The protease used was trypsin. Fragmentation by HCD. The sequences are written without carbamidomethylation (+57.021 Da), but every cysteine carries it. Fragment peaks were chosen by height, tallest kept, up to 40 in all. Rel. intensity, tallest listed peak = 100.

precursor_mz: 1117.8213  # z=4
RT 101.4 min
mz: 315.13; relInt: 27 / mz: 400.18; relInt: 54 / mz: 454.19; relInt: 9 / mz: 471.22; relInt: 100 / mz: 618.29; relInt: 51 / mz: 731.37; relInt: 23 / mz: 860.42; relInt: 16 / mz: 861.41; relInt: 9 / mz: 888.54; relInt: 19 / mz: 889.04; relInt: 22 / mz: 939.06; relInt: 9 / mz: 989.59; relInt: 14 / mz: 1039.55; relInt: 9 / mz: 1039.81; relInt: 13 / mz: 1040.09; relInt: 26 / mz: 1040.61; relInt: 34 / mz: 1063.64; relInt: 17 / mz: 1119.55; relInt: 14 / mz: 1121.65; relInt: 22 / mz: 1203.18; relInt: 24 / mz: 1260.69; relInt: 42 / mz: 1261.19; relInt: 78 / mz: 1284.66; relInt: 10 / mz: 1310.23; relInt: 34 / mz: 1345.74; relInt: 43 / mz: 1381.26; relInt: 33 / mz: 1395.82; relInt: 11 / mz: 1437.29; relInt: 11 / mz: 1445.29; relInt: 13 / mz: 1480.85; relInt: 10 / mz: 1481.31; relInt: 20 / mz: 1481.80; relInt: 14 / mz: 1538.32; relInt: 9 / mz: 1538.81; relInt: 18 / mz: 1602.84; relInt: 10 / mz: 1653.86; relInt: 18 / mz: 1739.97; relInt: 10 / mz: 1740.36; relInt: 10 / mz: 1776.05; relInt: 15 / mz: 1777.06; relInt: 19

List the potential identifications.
{"[Carbamyl]-INEAFIEMATTEDAQAAVDYYTTTPALVFGKPVRVHLSQK": "99%"}

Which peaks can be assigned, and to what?
b4 at 471.22; y22 2+ iso1 at 1261.19; b3 at 400.18; b5 at 618.29; y24 2+ at 1345.74; y22 2+ at 1260.69; y23 2+ at 1310.23; y25 2+ at 1381.26; int(NEA) at 315.13; y21 2+ at 1203.18; b6 at 731.37; y16 2+ iso1 at 889.04; y20 2+ at 1121.65; y16 iso1 at 1777.06; y16 2+ at 888.54; y28 2+ iso1 at 1538.81; y9 at 1063.64; b7 at 860.42; y16 at 1776.05; y18 2+ at 989.59; y26 2+ at 1445.29; y12 at 1395.82; y29 2+ at 1602.84; b4-NH3 at 454.19; y17 2+ at 939.06; y28 2+ at 1538.32